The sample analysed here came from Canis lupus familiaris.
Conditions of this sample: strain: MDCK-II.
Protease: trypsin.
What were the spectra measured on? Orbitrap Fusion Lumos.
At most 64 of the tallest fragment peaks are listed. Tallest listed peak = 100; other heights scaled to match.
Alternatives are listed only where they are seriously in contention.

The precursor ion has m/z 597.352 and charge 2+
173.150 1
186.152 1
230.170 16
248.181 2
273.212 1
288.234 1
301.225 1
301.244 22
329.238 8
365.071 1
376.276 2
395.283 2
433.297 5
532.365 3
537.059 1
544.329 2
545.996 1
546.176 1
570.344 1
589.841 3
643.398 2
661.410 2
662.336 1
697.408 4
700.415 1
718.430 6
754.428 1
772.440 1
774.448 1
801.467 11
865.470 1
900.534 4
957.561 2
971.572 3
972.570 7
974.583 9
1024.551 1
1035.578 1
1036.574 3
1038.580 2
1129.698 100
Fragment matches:
- 376.276: y1 +K[TMT6plex]
- 433.297: y2 +G
- 532.365: y3 +V
- 661.410: y4 +E
- 718.430: y5 +G
- 865.470: y6 +M[Oxidation]
- 329.238: b1 +[TMT6plex]-V
- 662.336: b4 +M[Oxidation]GE
- 643.398: y4-H2O
- 700.415: y5-H2O
- 801.467: y6-CH4SO
- 697.408: b5-CH4SO
- 754.428: b6-CH4SO
- 301.244: a1
- 230.170: intact tag
Rank 1: [TMT6plex]-VM[Oxidation]GEVGK[TMT6plex]
Certainty: confident, 99%
Chemical formula: C46[13C]8H94N10[15N]2O15S
Calculated monoisotopic mass: 1192.6891 Da
Cleavages seen: 6 of 6